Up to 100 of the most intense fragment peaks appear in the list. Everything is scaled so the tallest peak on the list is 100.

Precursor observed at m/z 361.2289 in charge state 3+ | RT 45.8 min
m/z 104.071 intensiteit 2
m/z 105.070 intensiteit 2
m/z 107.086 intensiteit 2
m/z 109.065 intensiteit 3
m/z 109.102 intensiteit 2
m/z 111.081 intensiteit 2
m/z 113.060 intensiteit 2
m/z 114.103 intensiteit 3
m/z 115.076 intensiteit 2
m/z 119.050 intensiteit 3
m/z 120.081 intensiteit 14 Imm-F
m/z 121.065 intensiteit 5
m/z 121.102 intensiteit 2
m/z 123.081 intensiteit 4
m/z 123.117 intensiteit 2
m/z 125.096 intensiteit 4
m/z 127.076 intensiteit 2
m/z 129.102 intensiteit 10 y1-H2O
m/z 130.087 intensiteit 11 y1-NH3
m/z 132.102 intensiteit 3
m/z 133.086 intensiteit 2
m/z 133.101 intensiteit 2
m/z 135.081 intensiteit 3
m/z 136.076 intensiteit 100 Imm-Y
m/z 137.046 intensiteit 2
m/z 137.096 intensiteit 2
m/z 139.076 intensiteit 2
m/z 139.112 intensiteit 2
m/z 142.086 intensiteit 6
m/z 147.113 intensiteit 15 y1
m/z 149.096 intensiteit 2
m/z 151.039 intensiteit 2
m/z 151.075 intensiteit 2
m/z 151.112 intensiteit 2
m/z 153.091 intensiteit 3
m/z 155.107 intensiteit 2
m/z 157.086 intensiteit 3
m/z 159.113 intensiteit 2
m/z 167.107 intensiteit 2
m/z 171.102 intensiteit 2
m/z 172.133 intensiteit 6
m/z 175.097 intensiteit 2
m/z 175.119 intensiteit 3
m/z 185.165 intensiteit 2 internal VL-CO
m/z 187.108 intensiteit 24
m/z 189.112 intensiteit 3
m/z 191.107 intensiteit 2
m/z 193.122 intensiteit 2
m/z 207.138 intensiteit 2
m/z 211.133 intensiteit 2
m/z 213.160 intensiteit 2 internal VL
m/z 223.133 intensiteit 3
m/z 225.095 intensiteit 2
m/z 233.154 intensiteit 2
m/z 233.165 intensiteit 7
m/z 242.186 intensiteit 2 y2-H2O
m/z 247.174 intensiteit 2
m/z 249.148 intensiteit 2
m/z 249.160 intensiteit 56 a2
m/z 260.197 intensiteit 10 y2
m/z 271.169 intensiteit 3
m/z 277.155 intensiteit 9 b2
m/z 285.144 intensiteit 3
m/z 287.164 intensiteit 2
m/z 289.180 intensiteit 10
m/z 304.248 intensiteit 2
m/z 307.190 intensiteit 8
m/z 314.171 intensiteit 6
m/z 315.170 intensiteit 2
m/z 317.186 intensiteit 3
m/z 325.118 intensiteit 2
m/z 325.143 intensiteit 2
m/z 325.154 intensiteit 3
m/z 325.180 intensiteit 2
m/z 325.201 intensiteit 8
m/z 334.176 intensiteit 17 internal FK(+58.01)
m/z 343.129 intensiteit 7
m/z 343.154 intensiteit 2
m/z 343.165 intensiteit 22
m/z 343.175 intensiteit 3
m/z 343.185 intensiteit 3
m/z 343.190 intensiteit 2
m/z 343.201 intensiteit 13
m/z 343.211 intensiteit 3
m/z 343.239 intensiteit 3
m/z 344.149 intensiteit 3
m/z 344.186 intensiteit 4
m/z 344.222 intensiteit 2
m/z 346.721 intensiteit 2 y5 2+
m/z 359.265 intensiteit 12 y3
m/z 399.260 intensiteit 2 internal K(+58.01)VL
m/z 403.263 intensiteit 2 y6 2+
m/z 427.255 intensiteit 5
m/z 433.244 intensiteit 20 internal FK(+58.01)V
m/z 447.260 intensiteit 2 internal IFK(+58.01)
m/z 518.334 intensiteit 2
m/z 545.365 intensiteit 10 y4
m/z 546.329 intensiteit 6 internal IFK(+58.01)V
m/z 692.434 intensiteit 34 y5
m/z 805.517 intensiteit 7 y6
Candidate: IYIFK(+58.01)VLK
Probability: 0.35
Not ruled out: LYIFK(+58.01)VLK (0.35)
Neutral mass: 1080.665 Da

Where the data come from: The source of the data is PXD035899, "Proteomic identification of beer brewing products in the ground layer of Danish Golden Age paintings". Sample conditions: material: painting ground layer (canvas). Peptides were produced with trypsin as the protease. The spectra come from Q Exactive HF, and fragmentation was by HCD.